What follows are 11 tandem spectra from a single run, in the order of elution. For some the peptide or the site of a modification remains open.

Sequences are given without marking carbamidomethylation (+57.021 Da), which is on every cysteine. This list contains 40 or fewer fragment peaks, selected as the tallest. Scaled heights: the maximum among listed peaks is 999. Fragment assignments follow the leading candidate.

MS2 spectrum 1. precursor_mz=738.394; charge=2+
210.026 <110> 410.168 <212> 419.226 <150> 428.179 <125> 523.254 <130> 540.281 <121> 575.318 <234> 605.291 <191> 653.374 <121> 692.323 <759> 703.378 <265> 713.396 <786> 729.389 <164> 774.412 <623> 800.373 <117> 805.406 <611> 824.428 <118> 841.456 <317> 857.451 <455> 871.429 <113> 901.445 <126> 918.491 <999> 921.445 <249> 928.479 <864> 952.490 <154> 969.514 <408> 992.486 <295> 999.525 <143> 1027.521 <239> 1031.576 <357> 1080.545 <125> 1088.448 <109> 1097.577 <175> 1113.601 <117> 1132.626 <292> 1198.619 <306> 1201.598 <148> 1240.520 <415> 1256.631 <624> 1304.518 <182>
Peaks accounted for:
- y5, 419.23
- y7 +GE, 605.29
- y8 +S, 692.32
- y9 +I, 805.41
- y10 +L, 918.49
- y11 +I, 1031.58
- y12 +T, 1132.63
- b12, 1201.60
- b4-NH3, 428.18
- b5-H2O, 540.28
- precursor-H2O^2, 729.39
Call: QSQTILISGESGAGK - 99%
Elemental formula: C61H106N18O24 | Protein match: Myosin F (BN1205_029490, B9QML2) | Protein's organism: Toxoplasma gondii

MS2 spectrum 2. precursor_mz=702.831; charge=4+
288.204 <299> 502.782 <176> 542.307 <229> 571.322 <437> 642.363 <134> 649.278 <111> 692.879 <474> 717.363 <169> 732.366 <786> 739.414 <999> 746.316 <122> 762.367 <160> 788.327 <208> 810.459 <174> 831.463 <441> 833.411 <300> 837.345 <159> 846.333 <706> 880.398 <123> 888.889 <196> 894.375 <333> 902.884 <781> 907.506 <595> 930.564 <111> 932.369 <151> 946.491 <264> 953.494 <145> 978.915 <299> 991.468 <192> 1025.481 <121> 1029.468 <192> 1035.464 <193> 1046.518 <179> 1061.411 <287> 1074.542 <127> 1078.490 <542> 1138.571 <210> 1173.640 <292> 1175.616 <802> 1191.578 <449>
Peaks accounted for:
- y2 +IR, 288.20
- y5 +PAD, 571.32
- y6 +A, 642.36
- y7 +P, 739.41
- y8 +A, 810.46
- y9 +P, 907.51
- y10^2 +P, 502.78
- b7, 746.32
- b9 +GE, 932.37
- b10 +E, 1061.41
- b15^2, 846.33
- b16^2 +L, 902.88
- b19^2 +PPA, 1035.46
- b15-H2O^2, 837.35
- b16-NH3^2, 894.38
Call: SQSGDRDGEEKEEEDLPPAPAPADIR - 90%
Elemental formula: C115H182N34O48 | Protein match: RNA recognition motif-containing protein (BN1205_046590, B9PUI6) | Protein's organism: Toxoplasma gondii

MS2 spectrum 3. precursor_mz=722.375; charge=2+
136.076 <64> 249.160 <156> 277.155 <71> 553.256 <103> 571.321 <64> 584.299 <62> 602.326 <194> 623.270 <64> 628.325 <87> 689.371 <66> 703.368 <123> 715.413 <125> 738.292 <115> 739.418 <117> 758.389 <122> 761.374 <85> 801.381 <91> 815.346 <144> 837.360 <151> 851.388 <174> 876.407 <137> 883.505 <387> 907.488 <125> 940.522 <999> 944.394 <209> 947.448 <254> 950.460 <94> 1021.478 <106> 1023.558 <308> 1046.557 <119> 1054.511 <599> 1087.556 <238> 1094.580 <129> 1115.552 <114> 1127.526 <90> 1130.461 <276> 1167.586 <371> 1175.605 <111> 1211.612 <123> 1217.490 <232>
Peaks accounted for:
- y9, 1054.51
- y10 +I, 1167.59
- y10^2, 584.30
- b2 +LY, 277.16
- b9, 1127.53
- a2, 249.16
- immonium Y, 136.08
Call: LYIDSYEKDVAK - 90%
Elemental formula: C66H102N14O22 | Protein match: Phosphoglucomutase-1 (PGM1, P36871) | Protein's organism: Homo sapiens

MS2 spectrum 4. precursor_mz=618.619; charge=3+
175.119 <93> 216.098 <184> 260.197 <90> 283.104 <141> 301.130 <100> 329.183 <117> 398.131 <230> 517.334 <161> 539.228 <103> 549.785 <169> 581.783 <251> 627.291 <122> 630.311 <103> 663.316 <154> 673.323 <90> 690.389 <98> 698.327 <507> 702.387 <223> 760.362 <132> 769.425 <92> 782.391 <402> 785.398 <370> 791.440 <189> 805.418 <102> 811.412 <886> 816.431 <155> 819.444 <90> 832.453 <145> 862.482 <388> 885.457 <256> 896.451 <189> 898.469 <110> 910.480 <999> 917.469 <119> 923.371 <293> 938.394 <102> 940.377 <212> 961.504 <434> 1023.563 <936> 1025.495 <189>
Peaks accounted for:
- y2 +IK, 260.20
- y5 +TGV, 517.33
- y8 +MM[Oxidation]T, 896.45
- y9 +E, 1025.50
- y10^2 +H, 581.78
- y11^2 +Y, 663.32
- y8-CH4SO, 832.45
- y9-CH4SO, 961.50
- y10-CH4SO^2, 549.79
- b3-H2O, 283.10
- b4-H2O, 398.13
- b8-H2O, 940.38
Call: EGNDLYHEMM[Oxidation]TTGVIK - 60% / EGNDLYHEM[Oxidation]MTTGVIK - 30%
Localization is not certain.
Protein match: ATP synthase subunit beta (BN1205_072870, A0A0F7UVN4) | Protein's organism: Toxoplasma gondii

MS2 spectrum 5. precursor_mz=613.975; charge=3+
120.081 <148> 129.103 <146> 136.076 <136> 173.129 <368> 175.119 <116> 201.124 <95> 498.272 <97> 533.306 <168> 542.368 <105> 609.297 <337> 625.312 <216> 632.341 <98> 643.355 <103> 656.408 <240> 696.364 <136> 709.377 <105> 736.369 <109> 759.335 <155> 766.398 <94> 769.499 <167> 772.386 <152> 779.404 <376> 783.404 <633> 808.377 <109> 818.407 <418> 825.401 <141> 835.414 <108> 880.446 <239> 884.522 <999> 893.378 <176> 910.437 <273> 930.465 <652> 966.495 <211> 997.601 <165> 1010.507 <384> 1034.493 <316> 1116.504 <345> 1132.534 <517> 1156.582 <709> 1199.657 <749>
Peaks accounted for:
- y1 +R, 175.12
- y5, 533.31
- y6 +Y, 696.36
- y7 +S, 783.40
- y8 +F, 930.47
- b5, 609.30
- b7 +IG, 779.40
- b8 +M, 910.44
- immonium F, 120.08
- immonium Y, 136.08
Call: HITEQIGMFSYTGLSR - 90%
Elemental formula: C81H126N22O25S

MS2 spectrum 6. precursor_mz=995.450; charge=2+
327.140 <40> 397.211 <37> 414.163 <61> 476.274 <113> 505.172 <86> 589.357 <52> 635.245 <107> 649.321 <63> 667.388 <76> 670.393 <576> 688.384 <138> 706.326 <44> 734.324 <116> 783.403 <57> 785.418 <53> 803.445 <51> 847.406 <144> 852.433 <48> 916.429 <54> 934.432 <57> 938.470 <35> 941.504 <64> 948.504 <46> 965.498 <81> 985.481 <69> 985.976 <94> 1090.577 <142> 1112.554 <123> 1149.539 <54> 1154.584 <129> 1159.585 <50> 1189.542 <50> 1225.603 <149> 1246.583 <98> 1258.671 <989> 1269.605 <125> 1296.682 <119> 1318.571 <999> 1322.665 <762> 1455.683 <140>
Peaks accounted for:
- y4, 476.27
- y5 +I, 589.36
- y7 +DV, 803.45
- y10 +GFM[Oxidation], 1154.58
- y11 +A, 1225.60
- y12 +P, 1322.67
- b4, 505.17
- y10-CH4SO, 1090.58
- y12-CH4SO, 1258.67
Call: TDQCYPAGFM[Oxidation]DVISIEK - 90%
Elemental formula: C86H132N20O30S2 | Protein match: 40S ribosomal protein S4 (TgIb.0120c, A0ABF7PGW4) | Protein's organism: Toxoplasma gondii

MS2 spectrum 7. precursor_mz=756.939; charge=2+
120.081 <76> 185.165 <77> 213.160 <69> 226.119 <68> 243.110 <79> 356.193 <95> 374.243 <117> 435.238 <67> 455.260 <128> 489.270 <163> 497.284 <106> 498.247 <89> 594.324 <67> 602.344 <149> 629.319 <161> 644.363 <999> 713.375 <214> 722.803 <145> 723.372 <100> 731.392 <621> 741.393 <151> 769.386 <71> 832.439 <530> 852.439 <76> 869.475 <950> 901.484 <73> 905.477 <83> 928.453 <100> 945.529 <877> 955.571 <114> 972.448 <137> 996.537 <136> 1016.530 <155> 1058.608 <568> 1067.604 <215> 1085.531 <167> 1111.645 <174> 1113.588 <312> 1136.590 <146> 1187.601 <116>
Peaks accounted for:
- y4, 374.24
- y5 +D, 489.27
- y6 +I, 602.34
- y7 +E, 731.39
- y8 +T, 832.44
- y9 +L, 945.53
- y10 +I, 1058.61
- b2 +VI, 213.16
- b4 +NQ, 455.26
- y7-H2O, 713.38
- a2, 185.17
- int(NQ), 243.11
- int(INQ), 356.19
Call: VINQILTEIDGIGK - 99%
Elemental formula: C67H117N17O22 | Protein match: Cell division protein 48, putative (BN1205_058910, V5B144) | Protein's organism: Toxoplasma gondii
Probable second peptide in the scan: FVLHFSPPAASPFPQPSLAEK/3 at m/z 756.40, with b4 497.28, y6 644.36, y8 869.48, y10 1113.59

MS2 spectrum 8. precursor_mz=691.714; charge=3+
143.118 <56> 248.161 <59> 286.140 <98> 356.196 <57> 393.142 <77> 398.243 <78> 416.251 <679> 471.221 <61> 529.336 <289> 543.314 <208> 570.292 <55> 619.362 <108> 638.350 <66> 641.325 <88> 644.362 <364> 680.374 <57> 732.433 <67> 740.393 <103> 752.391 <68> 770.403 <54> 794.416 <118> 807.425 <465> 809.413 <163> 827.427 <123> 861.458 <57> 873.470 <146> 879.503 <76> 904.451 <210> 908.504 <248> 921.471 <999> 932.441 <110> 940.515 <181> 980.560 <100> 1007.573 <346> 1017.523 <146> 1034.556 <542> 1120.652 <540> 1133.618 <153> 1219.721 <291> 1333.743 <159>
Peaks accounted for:
- y2 +TK, 248.16
- y4 +PA, 416.25
- y5 +L, 529.34
- y6 +D, 644.36
- y7 +Y, 807.43
- y8 +N, 921.47
- y9 +I, 1034.56
- y10 +V, 1133.62
- y12 +SL, 1333.74
- b3 +GID, 286.14
- b6 +VQQ, 641.33
- b7 +V, 740.39
- b8 +S, 827.43
- b9 +L, 940.52
- y4-H2O, 398.24
- y8-NH3, 904.45
- y9-NH3, 1017.52
- b8-H2O, 809.41
- a2, 143.12
- int(VQQ), 356.20
- int(NYD), 393.14
- int(DVQQ), 471.22
Call: GIDVQQVSLVINYDLPATK - 99%
Elemental formula: C93H153N23O30 | Protein match: RNA helicase (BN1205_001330, A0A0F7VFL4) | Protein's organism: Toxoplasma gondii

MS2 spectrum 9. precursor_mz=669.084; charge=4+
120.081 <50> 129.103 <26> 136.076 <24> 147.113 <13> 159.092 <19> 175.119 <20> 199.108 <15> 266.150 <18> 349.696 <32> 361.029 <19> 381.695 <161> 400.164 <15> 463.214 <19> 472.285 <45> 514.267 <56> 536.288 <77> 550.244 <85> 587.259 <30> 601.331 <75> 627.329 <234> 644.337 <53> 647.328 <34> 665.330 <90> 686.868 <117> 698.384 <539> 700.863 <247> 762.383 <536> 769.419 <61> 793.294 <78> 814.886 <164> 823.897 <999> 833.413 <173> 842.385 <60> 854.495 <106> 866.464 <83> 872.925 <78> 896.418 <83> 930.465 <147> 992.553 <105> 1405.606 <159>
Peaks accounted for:
- y1 +R, 175.12
- y4 +TLM[Oxidation], 536.29
- y5 +E, 665.33
- y6 +P, 762.38
- y6^2, 381.70
- y7 +A, 833.41
- y8 +P, 930.47
- y9^2 +P, 514.27
- b8, 854.50
- b11^2 +HFD, 627.33
- b12^2 +F, 700.86
- b14^2 +MD, 823.90
- y4-CH4SO, 472.29
- y5-CH4SO, 601.33
- y5-H2O, 647.33
- y6-CH4SO, 698.38
- y6-CH4SO^2, 349.70
- y7-CH4SO, 769.42
- b14-H2O^2, 814.89
- int(PPA), 266.15
- int(HFD), 400.16
- immonium F, 120.08
Call: KLGIDDLVHFDFMDPPAPETLM[Oxidation]R - 90%
Elemental formula: C120H185N29O36S2

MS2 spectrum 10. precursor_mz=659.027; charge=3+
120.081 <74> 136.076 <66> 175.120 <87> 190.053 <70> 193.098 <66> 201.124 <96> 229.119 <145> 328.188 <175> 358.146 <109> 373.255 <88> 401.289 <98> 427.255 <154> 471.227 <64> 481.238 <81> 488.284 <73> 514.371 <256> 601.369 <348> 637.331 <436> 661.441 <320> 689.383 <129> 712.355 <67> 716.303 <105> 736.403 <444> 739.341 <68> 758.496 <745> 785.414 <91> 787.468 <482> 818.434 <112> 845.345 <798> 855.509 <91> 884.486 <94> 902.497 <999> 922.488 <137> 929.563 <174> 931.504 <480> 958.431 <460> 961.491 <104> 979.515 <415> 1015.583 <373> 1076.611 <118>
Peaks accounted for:
- y4, 481.24
- y6 +GV, 637.33
- y7 +V, 736.40
- y9 +SV, 922.49
- y10 +G, 979.52
- b2 +DL, 229.12
- b3 +V, 328.19
- b4 +V, 427.26
- y8-NH3, 818.43
- y10-H2O, 961.49
- a2, 201.12
- int(PEM), 358.15
- int(PEMI), 471.23
- immonium Y, 136.08
Call: DLVVVPEMIGSVVGVYNGK - 90%
Elemental formula: C89H147N21O27S | Protein match: 40S ribosomal protein S15, putative (BN1205_034990, B9PSN8) | Protein's organism: Toxoplasma gondii

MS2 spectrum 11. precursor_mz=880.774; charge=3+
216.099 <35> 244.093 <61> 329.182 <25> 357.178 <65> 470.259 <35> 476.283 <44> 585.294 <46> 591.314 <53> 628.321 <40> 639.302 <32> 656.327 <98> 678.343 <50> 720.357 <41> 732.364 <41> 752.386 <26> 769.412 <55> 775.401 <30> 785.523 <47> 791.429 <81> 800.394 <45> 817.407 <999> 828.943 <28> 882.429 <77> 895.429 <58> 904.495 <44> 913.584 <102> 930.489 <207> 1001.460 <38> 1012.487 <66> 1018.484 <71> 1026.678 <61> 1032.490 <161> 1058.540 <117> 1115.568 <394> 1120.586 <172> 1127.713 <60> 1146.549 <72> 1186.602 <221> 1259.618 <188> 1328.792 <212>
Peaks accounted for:
- y4, 476.28
- y5 +D, 591.31
- y6 +E, 720.36
- y7 +P, 817.41
- y8 +L, 930.49
- y9 +Q, 1058.54
- y10 +G, 1115.57
- y11 +A, 1186.60
- b2 +DQ, 244.09
- b3 +L, 357.18
- b4 +L, 470.26
- b5 +D, 585.29
- b6 +A, 656.33
- b7 +I, 769.41
- b9 +EN, 1012.49
- b6-NH3, 639.30
- b7-NH3, 752.39
- a2, 216.10
- a3, 329.18
Call: DQLLDAIENIEAEAGQLPEDTVTR - 99%
Elemental formula: C111H182N30O44
Probable second peptide in the scan: AVVYSNTIQSIIAIIR/2 at m/z 881.02, with y7 785.52, y8 913.58, y10 1127.71, y12 1328.79

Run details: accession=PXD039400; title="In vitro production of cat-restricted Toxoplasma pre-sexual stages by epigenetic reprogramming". Species listed for the study: Homo sapiens and Toxoplasma gondii RH. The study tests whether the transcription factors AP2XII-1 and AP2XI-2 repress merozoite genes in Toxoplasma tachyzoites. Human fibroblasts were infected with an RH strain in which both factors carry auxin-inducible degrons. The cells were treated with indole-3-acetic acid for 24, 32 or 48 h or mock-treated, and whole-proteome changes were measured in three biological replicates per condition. Sample details: strain: RH AP2XII-1 mAID / AP2XI-2 mAID; material: infected human foreskin fibroblast cells; genotype: AP2XII-1 and AP2XI-2 conditional double knockdown (auxin-inducible degron); treatment: indole-3-acetic acid (AP2 depletion); time: 48 h; medium: DMEM with 10% fetal bovine serum. The peptides result from digestion with trypsin. The instrument in this experiment was Q Exactive HF.